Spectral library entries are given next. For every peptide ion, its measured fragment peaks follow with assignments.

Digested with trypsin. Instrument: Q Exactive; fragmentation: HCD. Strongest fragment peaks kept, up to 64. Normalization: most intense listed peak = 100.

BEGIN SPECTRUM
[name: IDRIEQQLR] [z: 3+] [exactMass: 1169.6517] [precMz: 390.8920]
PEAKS
[84.05]=8 [E-H2O immonium]
[84.08]=15
[86.10]=94 [L/I immonium]
[86.10]=2
[96.87]=2
[96.88]=2
[101.07]=7 [Q immonium]
[102.06]=6 [E immonium]
[110.07]=9
[120.08]=18
[129.10]=96
[130.09]=3
[136.08]=7
[143.12]=2
[147.11]=4
[149.02]=7
[155.15]=5
[158.09]=3 [y1-NH3]
[166.09]=2
[175.12]=20 [y1]
[183.11]=3
[183.15]=14
[194.08]=3
[211.14]=4
[221.13]=3
[228.17]=32
[235.66]=4
[245.13]=2
[247.11]=2
[255.11]=2
[256.17]=3
[263.66]=2
[272.14]=2 [int(DR)]
[288.20]=8 [y2]
[289.16]=11
[317.15]=6
[357.22]=2 [a3]
[381.21]=3
[385.22]=3 [b3]
[399.23]=3 [y3-NH3]
[409.22]=21
[416.26]=8 [y3]
[417.87]=3
[418.20]=3
[463.25]=20
[463.77]=3
[471.78]=24 [y7++]
[498.30]=2 [b4]
[511.77]=3
[512.27]=4
[514.26]=5 [int(DRIE)]
[520.29]=8 [y8-H2O++]
[520.78]=39 [y8-NH3++]
[524.17]=2
[524.25]=60
[527.30]=4 [y4-NH3]
[529.29]=100 [y8++]
[544.32]=6 [y4]
[595.28]=3
[623.32]=34
[627.35]=6 [b5]
[635.32]=3
[642.32]=3
[673.36]=2 [y5]
END SPECTRUM
Est. probability: 99%

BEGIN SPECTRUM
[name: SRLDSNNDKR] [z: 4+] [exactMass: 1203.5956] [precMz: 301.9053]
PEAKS
[84.04]=12
[84.08]=90 [K-NH3 immonium]
[86.10]=100 [L/I immonium]
[87.06]=13 [N immonium]
[88.04]=22 [D immonium]
[96.87]=8
[101.07]=9
[102.06]=7
[106.03]=6
[108.58]=6
[112.09]=16 [R-NH3 immonium]
[129.10]=75
[130.09]=15
[136.08]=7
[143.12]=20
[147.11]=30
[155.08]=12
[157.08]=11
[157.13]=9
[158.09]=11 [y1-NH3]
[175.12]=52 [y1]
[182.08]=10
[183.15]=9
[185.07]=11
[202.08]=8
[209.10]=7
[226.12]=8
[227.11]=73 [b2-NH3]
[229.12]=9
[235.67]=7
[244.14]=45 [b2]
[244.18]=10
[246.16]=9
[247.11]=8
[266.65]=6 [y4++]
[274.12]=6
[274.19]=14
[292.69]=7
[293.19]=60
[295.49]=6
[315.15]=12 [y5-NH3++]
[323.67]=12 [y5++]
[331.17]=7
[345.22]=11
[357.23]=13 [b3]
[358.67]=7 [y6-NH3++]
[359.19]=17
[359.26]=11
[367.18]=47 [y6++]
[373.19]=11 [y9+++]
[375.24]=29
[385.22]=7 [int(RLD)]
[395.69]=11
[403.23]=6
[404.23]=6
[415.69]=16 [y7-H2O++]
[416.26]=9
[417.22]=18
[418.24]=11 [y3]
[424.70]=17 [y7++]
[432.22]=6
[472.25]=6 [b4]
[474.31]=37
[532.29]=10 [y4]
END SPECTRUM
Est. probability: 99%

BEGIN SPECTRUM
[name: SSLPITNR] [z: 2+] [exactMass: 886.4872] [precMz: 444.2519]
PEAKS
[63.22]=2
[63.22]=13
[63.22]=1
[66.70]=1
[66.71]=4
[70.07]=15 [P immonium]
[72.08]=1
[72.08]=43
[84.08]=3
[86.09]=1
[86.10]=100 [L/I immonium]
[96.87]=5
[96.88]=1
[102.06]=1
[129.10]=5
[130.09]=4
[136.08]=10
[143.12]=20
[147.08]=4 [a2]
[147.11]=4
[157.06]=3 [b2-H2O]
[159.08]=1
[162.02]=3
[171.11]=14
[173.13]=1
[175.07]=10 [b2]
[175.12]=6 [y1]
[183.15]=9 [int(LP-CO)]
[210.03]=6
[211.14]=4 [int(LP)]
[215.14]=2 [int(IT)]
[223.11]=1
[243.13]=1
[270.14]=18 [b3-H2O]
[289.16]=1 [y2]
[300.68]=68 [y5++]
[315.17]=3
[345.22]=1
[347.12]=2
[357.22]=8 [y6++]
[359.03]=4
[359.18]=1
[390.21]=13 [y3]
[404.20]=1
[406.22]=1
[433.20]=3
[460.25]=4
[461.25]=5
[475.23]=4
[480.26]=3
[503.29]=9 [y4]
[583.32]=4 [y5-NH3]
[597.29]=1
[600.35]=82 [y5]
[604.28]=5
[629.32]=1
[636.34]=3
[677.34]=2
[712.38]=1
[713.43]=4 [y6]
[717.36]=15
[723.38]=3
[740.36]=1
[788.40]=9
END SPECTRUM
Est. probability: 99%